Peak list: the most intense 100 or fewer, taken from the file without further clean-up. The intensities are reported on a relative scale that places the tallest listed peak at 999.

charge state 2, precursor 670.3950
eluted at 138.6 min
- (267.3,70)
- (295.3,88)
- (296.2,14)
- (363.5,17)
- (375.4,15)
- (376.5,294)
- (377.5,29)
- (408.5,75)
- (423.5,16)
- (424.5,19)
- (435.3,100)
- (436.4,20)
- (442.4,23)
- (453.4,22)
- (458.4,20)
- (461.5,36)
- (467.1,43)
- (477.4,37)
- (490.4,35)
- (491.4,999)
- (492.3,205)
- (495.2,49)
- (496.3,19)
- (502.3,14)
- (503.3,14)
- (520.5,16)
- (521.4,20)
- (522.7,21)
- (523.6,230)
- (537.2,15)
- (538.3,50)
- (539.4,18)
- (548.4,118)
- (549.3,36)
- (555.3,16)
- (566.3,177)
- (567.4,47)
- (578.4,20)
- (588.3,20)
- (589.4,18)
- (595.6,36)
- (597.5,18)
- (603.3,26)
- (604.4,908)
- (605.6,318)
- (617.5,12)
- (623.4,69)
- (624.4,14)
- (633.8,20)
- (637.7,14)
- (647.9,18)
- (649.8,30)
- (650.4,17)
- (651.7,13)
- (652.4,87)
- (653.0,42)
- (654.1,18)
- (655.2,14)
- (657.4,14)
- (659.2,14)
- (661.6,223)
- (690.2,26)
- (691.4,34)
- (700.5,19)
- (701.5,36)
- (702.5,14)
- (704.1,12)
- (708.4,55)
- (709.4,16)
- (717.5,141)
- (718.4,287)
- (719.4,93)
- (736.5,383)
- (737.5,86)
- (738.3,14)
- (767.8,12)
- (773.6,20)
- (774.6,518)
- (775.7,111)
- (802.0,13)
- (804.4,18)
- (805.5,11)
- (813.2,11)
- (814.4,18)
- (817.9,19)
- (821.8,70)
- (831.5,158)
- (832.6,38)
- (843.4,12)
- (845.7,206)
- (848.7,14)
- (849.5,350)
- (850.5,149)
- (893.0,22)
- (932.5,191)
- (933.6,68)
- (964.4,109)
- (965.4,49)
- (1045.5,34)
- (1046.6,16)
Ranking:
1. FFLSAGLIDK(tmt)	very strong, 99%
Mods: a TMT 6/10/11-plex tag on K10
Calculated monoisotopic mass: 1338.7750 Da
Share of listed intensity explained: 82%
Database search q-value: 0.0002
Protein: Transmembrane protein 43 (Tmem43, Q9DBS1)
Taxon: Mus musculus
Observed mass: 1338.775 Da
Residues the ladder does not order: none
Identified fragments: 376.5 [y1], 491.4 [y2], 604.4 [y3], 717.5 [y4], 774.6 [y5], 845.7 [y6], 932.5 [y7], 523.6 [y8^2+], 295.3 [b2], 495.2 [b4], 566.3 [b5], 623.4 [b6], 736.5 [b7], 849.5 [b8], 964.4 [b9], 477.4 [b4-H2O], 548.4 [b5-H2O], 718.4 [b7-H2O], 831.5 [b8-H2O], 267.3 [a2], 538.3 [a5], 661.6 [precursor-H2O^2+], 377.5 [y1 13C], 492.3 [y2 13C], 496.3 [b4 13C], 549.3 [b5-H2O 13C], 567.4 [b5 13C], 605.6 [y3 13C], 624.4 [b6 13C], 719.4 [b7-H2O 13C], 737.5 [b7 13C], 775.7 [y5 13C], 832.6 [b8-H2O 13C], 850.5 [b8 13C], 933.6 [y7 13C], 965.4 [b9 13C]

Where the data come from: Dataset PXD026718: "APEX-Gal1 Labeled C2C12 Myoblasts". The material is from Mus musculus. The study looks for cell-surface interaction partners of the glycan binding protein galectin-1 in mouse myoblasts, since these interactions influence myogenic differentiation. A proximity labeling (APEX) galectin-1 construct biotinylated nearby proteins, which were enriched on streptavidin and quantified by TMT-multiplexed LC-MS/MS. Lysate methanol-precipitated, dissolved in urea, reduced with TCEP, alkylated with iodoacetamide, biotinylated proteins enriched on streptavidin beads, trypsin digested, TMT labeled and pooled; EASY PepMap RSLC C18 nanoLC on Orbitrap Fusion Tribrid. Conditions of this sample: strain: C2C12; material: myoblast cells; treatment: APEX-galectin-1 proximity labeling; extract: streptavidin enrichment of biotinylated proteins. Proteolytic enzyme: trypsin. Spectra from Orbitrap Fusion, fragmentation method CID. Low-resolution MS/MS; allow 0.5 m/z on fragment masses.